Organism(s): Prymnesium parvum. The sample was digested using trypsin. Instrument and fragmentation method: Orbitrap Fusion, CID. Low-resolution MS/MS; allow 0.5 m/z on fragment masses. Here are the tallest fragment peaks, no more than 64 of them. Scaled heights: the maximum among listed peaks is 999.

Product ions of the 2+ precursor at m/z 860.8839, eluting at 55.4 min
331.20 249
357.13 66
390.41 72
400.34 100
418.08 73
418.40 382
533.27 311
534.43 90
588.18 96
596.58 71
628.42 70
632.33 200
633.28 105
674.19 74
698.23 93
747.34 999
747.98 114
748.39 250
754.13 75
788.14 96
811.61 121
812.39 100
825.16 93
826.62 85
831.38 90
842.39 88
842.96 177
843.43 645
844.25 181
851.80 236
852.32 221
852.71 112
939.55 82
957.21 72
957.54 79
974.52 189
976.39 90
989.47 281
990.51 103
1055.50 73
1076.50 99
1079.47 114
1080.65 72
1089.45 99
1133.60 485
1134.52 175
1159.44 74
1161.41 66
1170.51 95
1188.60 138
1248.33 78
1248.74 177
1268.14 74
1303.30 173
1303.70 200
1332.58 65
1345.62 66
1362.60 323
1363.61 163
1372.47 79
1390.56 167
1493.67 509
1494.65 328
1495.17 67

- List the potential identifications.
  VQMNDGSEIDVDSPSK (99%)

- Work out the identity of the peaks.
  331.20: y3 or a3
418.40: y4
533.27: y5
534.43: y5 isotope
588.18: b5
628.42: b6-NH3
632.33: y6
633.28: y6 isotope
747.34: y7
811.61: y15++
842.39: y8-H2O
843.43: y8-NH3 or b8-H2O
851.80: parent-H2O++
957.54: b9-NH3
974.52: b9
989.47: y9
990.51: y9 isotope
1076.50: y10
1089.45: b10
1133.60: y11
1134.52: y11 isotope
1170.51: b11-H2O
1188.60: b11
1303.70: b12
1345.62: y13-NH3
1362.60: y13
1363.61: y13 isotope
1372.47: b13-H2O
1390.56: b13
1493.67: y14
1494.65: y14 isotope

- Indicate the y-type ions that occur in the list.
  y4, y5, y6, y7, y9, y10, y11, y13, y14 and y15.

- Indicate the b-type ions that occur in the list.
  b5, b9, b10, b11, b12 and b13.

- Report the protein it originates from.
  Translation factor GUF1 homolog, mitochondrial (AB1Y20_017696, A0AB34JQ63), residues 422 to 437.

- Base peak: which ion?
  For m/z 747.34, the assignment is y7: the last 7 residues (DVDSPSK), charge 1+.